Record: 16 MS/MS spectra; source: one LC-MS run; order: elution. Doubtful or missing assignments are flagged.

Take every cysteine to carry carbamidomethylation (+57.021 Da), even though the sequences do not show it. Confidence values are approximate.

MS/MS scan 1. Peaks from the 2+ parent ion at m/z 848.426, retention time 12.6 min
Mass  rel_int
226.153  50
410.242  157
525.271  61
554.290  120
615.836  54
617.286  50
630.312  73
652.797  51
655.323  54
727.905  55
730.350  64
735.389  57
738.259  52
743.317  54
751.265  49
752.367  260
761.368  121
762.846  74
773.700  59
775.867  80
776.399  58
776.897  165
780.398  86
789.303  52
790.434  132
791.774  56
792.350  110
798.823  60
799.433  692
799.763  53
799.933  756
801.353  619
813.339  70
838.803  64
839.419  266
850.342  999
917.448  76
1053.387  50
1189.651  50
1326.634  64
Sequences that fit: {"GSPKPSPQPSPKPS(ph)PK": "90%"}
Interpreted peaks: y2-H2O at 226.15, y4-H3PO4 at 410.24, b6 at 554.29, y12-NH3^2 at 655.32, y14^2 at 776.40, precursor-H3PO4^2 at 799.43, precursor-H3PO4^2+i at 799.93, precursor-H2O^2 at 839.42, y8 at 917.45, y12 at 1326.63

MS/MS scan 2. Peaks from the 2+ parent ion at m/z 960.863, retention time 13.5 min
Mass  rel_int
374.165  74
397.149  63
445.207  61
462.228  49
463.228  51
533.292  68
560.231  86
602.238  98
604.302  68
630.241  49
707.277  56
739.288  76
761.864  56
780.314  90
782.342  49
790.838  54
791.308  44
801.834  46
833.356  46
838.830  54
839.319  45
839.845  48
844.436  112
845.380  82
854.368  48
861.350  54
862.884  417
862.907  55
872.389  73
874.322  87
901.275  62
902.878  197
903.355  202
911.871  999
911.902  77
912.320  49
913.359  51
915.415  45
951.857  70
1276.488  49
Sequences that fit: {"SSAQADSGSS(ph)DDEAASEAR": "65%", "SSAQADSGS(ph)SDDEAASEAR": "15%", "SSAQADS(ph)GSSDDEAASEAR": "10%"}
Interpreted peaks for the first candidate: b4 at 374.17, b5 at 445.21, y4 at 462.23, b6 at 560.23, y6 at 604.30, b7-NH3 at 630.24, b9 at 791.31, precursor-H3PO4^2 at 911.87, precursor-H2O^2 at 951.86

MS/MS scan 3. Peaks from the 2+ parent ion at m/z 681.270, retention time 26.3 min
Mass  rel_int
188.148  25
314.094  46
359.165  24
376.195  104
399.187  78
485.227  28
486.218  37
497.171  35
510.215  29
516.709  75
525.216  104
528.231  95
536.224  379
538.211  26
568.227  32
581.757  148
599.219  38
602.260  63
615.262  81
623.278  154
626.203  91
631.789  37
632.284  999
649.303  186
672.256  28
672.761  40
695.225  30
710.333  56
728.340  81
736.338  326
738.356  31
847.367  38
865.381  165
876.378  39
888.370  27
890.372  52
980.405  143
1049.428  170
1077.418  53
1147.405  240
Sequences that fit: {"TLS(ph)DESICSNR": "99%"}
Interpreted peaks: y3-NH3 at 359.17, y3 at 376.20, b4-H3PO4 at 399.19, b4 at 497.17, y9-H3PO4^2 at 525.22, b5-H3PO4 at 528.23, y4 at 536.22, y10-H3PO4^2 at 581.76, b6-H3PO4 at 615.26, b5 at 626.20, precursor-H3PO4^2 at 632.28, y5 at 649.30, precursor-NH3^2 at 672.76, b6-H2O at 695.23, b7-H3PO4 at 728.34, y6 at 736.34, y7-H2O at 847.37, y7 at 865.38, b8-H3PO4 at 888.37, y8 at 980.41, y9-H3PO4 at 1049.43, y9 at 1147.41

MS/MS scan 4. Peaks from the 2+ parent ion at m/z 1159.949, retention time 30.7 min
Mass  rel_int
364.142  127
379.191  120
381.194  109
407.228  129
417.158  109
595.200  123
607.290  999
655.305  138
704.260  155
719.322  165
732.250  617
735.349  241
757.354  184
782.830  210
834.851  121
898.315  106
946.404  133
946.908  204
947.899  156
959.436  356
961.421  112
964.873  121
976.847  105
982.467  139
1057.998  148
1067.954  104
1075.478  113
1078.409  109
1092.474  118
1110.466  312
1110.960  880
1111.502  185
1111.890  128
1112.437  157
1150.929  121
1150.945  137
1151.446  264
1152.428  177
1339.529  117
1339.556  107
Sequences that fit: {"YGGDSDHPS(ph)DGETSVQPMMTK": "80%", "YGGDSDHPSDGETS(ph)VQPMMTK": "5%"}
Interpreted peaks for the first candidate: y3 at 379.19, b6 at 595.20, y5 at 607.29, a7 at 704.26, b7 at 732.25, y6 at 735.35, b9-H3PO4 at 898.32, y20^2 at 1078.41, precursor-H3PO4^2 at 1110.96, precursor-H2O^2 at 1150.95, precursor-NH3^2 at 1151.45

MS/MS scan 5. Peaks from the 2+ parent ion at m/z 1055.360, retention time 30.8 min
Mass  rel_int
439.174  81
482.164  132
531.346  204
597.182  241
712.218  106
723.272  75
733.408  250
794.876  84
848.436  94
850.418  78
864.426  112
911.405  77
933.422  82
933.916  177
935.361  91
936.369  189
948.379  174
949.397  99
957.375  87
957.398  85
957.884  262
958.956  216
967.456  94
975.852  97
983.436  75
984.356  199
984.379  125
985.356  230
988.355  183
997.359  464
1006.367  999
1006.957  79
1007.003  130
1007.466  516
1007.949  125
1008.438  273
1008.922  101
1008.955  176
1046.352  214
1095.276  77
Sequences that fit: {"GGDDHDDTS(ph)DS(ph)DSDGLTLK": "45%", "GGDDHDDT(ph)SDS(ph)DSDGLTLK": "30%", "GGDDHDDT(ph)S(ph)DSDSDGLTLK": "10%"}
Interpreted peaks for the first candidate: b5 at 482.16, y5 at 531.35, b6 at 597.18, b7 at 712.22, y7 at 733.41, y8 at 848.44, precursor-H3PO4^2 at 1006.37, precursor-H2O^2 at 1046.35, b10 at 1095.28

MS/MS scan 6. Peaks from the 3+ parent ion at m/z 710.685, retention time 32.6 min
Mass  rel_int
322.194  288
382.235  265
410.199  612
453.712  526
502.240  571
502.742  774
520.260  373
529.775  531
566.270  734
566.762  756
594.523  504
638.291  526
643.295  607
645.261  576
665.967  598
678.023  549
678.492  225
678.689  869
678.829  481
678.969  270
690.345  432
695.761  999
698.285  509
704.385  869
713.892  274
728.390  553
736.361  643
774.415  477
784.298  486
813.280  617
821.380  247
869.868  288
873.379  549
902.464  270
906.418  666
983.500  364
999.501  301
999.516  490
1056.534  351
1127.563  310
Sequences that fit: {"RRS(ph)PESLPAGPGAAALEGGTR": "85%", "RRSPES(ph)LPAGPGAAALEGGTR": "5%"}
Interpreted peaks for the first candidate: b3-H3PO4 at 382.24, b7^2 at 453.71, b8^2 at 502.24, y12-NH3^2 at 520.26, b10^2 at 566.27, b12^2 at 643.30, precursor-H3PO4^3 at 678.02, b13^2 at 678.83, y8 at 774.42, y10 at 902.46, b7 at 906.42, y11 at 999.52, y12 at 1056.53, y13 at 1127.56

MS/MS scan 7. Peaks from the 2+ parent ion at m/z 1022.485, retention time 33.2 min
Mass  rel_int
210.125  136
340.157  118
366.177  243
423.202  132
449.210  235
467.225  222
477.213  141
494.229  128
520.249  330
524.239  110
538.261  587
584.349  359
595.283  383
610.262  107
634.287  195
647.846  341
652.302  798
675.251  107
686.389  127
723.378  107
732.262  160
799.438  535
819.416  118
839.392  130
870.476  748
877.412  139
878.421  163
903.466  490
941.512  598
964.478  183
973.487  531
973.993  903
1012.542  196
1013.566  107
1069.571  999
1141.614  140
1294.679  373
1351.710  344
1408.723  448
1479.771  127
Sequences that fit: {"AS(ph)PAGTAGGPGAGAAAGGTGPLAAR": "98%"}
Interpreted peaks: b5-H3PO4 at 366.18, b6-H3PO4 at 467.23, b7-H3PO4 at 538.26, y6 at 584.35, b8-H3PO4 at 595.28, y16^2 at 647.85, b9-H3PO4 at 652.30, b8-H2O at 675.25, b9-H2O at 732.26, y9 at 799.44, y21^2 at 819.42, y10 at 870.48, b12-H3PO4 at 877.41, y23^2 at 903.47, y11 at 941.51, precursor-H3PO4^2 at 973.49, precursor-H3PO4^2+i at 973.99, y12 at 1012.54, y13 at 1069.57, y16 at 1294.68, y17 at 1351.71, y18 at 1408.72, y19 at 1479.77

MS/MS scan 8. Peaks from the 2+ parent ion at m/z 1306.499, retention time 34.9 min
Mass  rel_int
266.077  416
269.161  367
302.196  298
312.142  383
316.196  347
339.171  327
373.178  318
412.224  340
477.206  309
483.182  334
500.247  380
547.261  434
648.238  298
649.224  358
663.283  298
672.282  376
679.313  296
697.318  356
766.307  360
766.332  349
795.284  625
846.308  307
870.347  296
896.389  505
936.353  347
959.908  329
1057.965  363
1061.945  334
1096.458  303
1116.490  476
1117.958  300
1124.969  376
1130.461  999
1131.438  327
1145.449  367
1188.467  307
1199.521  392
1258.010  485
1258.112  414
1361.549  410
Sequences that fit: {"TLS(ph)QSS(ph)ESGTLSSGPPGHTM(ox)EVSC": "15%", "TLSQS(ph)S(ph)ESGTLSSGPPGHTM(ox)EVSC": "15%", "T(ph)LSQS(ph)SESGTLSSGPPGHTM(ox)EVSC": "10%", "TLS(ph)QS(ph)SESGTLSSGPPGHTM(ox)EVSC": "10%"}
Interpreted peaks for the first candidate: y2 at 266.08, b4-H3PO4 at 412.22, y13-H2O^2 at 672.28, b7-H3PO4 at 795.28, y8 at 936.35, b22-H3PO4^2 at 1124.97, y10 at 1130.46, y13 at 1361.55

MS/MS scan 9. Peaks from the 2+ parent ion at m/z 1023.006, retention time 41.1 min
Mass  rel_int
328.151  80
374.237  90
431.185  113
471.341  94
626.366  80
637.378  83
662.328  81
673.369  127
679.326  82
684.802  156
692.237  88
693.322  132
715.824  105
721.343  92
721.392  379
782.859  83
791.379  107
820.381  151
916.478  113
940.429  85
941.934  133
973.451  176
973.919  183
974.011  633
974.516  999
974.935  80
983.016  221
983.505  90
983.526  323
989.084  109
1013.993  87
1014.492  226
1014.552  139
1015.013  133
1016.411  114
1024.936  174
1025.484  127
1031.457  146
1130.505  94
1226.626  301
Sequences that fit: {"SSPPLRT(ph)PDVLESSGPAVR": "40%", "SS(ph)PPLRTPDVLESSGPAVR": "10%", "S(ph)SPPLRTPDVLESSGPAVR": "5%"}
Interpreted peaks for the first candidate: y7 at 673.37, b13-H2O^2 at 721.34, b7-H3PO4 at 721.39, precursor-H3PO4^2 at 974.01, precursor-H3PO4^2+i at 974.52, precursor-H2O^2 at 1013.99, precursor-NH3^2 at 1014.49, y10 at 1014.55, b9 at 1031.46, b10 at 1130.51, y12 at 1226.63

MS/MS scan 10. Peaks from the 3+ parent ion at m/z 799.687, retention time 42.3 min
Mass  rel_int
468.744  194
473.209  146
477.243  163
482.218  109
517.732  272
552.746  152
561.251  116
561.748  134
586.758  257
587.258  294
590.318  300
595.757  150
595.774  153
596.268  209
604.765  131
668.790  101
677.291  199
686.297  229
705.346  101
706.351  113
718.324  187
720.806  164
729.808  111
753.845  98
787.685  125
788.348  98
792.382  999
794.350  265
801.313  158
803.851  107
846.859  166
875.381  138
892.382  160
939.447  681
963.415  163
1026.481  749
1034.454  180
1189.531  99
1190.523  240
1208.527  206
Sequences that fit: {"RLS(ph)PPSSSAASSYSFSDLNSTR": "75%", "RLSPPS(ph)SSAASSYSFSDLNSTR": "15%"}
Interpreted peaks for the first candidate: b10-H3PO4^2 at 468.74, b9-H2O^2 at 473.21, y4 at 477.24, b9^2 at 482.22, b10^2 at 517.73, b11-NH3^2 at 552.75, b11^2 at 561.25, b11^2+i at 561.75, y10-NH3^2 at 586.76, y10-NH3^2+i at 587.26, y5 at 590.32, b12-H2O^2 at 595.76, b12^2 at 604.77, b13-H2O^2 at 677.29, b13^2 at 686.30, y6 at 705.35, b6 at 718.32, b14-H2O^2 at 720.81, b14^2 at 729.81, b7-NH3 at 788.35, y7 at 792.38, b15-H2O^2 at 794.35, b16^2 at 846.86, b8-NH3 at 875.38, b8 at 892.38, y8 at 939.45, b9 at 963.42, y9 at 1026.48, b10 at 1034.45, y10 at 1189.53, b12-H2O at 1190.52, b12 at 1208.53

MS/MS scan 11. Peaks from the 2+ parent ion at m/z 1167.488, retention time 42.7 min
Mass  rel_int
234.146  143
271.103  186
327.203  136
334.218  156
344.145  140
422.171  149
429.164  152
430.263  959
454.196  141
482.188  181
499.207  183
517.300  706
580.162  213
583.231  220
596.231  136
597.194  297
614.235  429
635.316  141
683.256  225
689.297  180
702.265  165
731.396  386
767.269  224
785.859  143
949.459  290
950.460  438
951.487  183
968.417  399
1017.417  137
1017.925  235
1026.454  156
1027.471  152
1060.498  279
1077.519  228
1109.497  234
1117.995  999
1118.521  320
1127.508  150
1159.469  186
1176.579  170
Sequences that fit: {"S(ph)NSLDDSTEEVQSMDVSPVSK": "75%", "SNS(ph)LDDSTEEVQSMDVSPVSK": "20%"}
Interpreted peaks for the first candidate: y2 at 234.15, b3-H3PO4 at 271.10, int LDD at 344.15, y4 at 430.26, b5-H3PO4 at 499.21, y5 at 517.30, b5-NH3 at 580.16, b5 at 597.19, b6-H3PO4 at 614.24, y7 at 731.40, y9 at 949.46, y10-NH3 at 1060.50, y10 at 1077.52, precursor-H3PO4^2 at 1118.52, b11-H3PO4 at 1159.47, y11 at 1176.58

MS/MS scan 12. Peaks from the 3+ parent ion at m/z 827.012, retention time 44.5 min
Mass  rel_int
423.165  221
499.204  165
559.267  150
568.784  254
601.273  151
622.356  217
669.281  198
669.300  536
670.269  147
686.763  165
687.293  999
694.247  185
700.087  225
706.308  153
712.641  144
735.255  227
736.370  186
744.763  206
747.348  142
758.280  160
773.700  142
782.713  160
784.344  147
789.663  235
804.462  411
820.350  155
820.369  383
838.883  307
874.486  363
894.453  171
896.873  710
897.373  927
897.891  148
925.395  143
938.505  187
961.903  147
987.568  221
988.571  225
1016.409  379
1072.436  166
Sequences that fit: {"VEQNSEPCAGSSSES(ph)DLQTVFK": "45%", "VEQNSEPCAGSSS(ph)ESDLQTVFK": "10%"}
Interpreted peaks for the first candidate: y5 at 622.36, b6-H2O at 669.28, b6-NH3 at 670.27, b6 at 687.29, b7 at 784.34, y16^2 at 896.87, y16^2+i at 897.37, b10 at 1072.44

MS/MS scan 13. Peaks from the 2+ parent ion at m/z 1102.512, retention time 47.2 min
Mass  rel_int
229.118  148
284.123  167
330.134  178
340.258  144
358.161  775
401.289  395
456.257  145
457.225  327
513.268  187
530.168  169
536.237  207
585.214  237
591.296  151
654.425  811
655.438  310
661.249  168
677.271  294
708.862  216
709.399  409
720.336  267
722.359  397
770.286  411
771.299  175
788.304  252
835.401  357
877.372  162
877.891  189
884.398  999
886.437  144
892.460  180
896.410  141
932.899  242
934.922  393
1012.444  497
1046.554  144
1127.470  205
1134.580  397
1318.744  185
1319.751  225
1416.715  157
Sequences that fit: {"EEAEGSGQPAVQEAS(ph)PGVLLR": "90%"}
Interpreted peaks: y3 at 401.29, b6-H2O at 585.21, y6 at 654.43, y13^2 at 708.86, b8-H2O at 770.29, b8 at 788.30, y8 at 892.46, y13-H3PO4 at 1318.74, y13-H3PO4+i at 1319.75, y13 at 1416.72

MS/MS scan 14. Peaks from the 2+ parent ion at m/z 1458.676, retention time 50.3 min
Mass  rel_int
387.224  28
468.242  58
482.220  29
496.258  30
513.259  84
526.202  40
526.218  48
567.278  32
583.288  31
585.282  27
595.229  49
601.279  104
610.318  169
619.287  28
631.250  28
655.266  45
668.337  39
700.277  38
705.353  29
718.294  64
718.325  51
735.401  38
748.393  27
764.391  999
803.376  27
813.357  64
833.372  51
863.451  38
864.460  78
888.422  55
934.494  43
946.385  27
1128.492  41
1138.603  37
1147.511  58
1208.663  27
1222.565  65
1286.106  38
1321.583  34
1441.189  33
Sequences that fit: {"EDTPTSSLDSLSS(ph)PSPVTTAVPGPPGPDK": "30%", "EDTPTSSLDSLSSPS(ph)PVTTAVPGPPGPDK": "30%", "EDTPTSSLDSLSSPSPVT(ph)TAVPGPPGPDK": "10%", "EDTPTSSLDSLSSPSPVTT(ph)AVPGPPGPDK": "10%"}
Interpreted peaks for the first candidate: y5 at 513.26, b5-H2O at 526.22, int PTSSLD at 601.28, y6 at 610.32, b6 at 631.25, b7-H2O at 700.28, b7 at 718.29, y8 at 764.39, b8-H2O at 813.36, y9 at 863.45, y10 at 934.49, b9 at 946.39, b11-H2O at 1128.49, y26^2 at 1286.11

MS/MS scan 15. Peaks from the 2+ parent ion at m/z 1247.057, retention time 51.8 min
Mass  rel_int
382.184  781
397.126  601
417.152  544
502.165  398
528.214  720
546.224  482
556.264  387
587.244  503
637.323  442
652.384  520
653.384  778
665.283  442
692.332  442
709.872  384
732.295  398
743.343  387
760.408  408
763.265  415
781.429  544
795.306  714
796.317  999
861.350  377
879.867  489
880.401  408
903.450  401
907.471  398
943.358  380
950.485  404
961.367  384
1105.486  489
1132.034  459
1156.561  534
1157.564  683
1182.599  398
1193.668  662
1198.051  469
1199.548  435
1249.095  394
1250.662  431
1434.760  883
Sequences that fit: {"QESSSS(ph)LEMPSGVALEEGAHVLR": "15%", "QES(ph)SSSLEMPSGVALEEGAHVLR": "15%", "QESSS(ph)SLEMPSGVALEEGAHVLR": "15%", "QESS(ph)SSLEMPSGVALEEGAHVLR": "15%"}
Interpreted peaks for the first candidate: b5-NH3 at 502.17, y6 at 652.38, y7 at 781.43, b9-H3PO4 at 961.37, y11 at 1193.67, precursor-H3PO4^2 at 1198.05, y12 at 1250.66, y14 at 1434.76

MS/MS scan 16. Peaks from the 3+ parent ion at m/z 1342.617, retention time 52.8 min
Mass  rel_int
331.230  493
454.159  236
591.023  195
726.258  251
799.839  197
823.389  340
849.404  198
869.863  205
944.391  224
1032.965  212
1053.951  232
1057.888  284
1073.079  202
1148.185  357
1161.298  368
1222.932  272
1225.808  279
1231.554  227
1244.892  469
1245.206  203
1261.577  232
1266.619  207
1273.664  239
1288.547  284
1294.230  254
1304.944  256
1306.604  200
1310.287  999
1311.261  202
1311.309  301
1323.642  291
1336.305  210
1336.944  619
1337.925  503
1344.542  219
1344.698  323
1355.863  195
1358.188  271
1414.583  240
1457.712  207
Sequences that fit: {"CSDAAGYPHATHDLEGPPLDAYSIQGQHTIS(ph)PLDLAK": "55%"}
Interpreted peaks: y3 at 331.23, y7 at 823.39, precursor-NH3^3 at 1336.94

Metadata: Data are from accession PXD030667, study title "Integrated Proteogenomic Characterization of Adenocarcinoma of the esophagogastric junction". Source species: Homo sapiens. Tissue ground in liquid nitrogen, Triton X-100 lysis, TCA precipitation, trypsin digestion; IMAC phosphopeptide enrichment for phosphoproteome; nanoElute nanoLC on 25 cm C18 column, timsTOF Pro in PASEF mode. Protein digestion was performed with trypsin.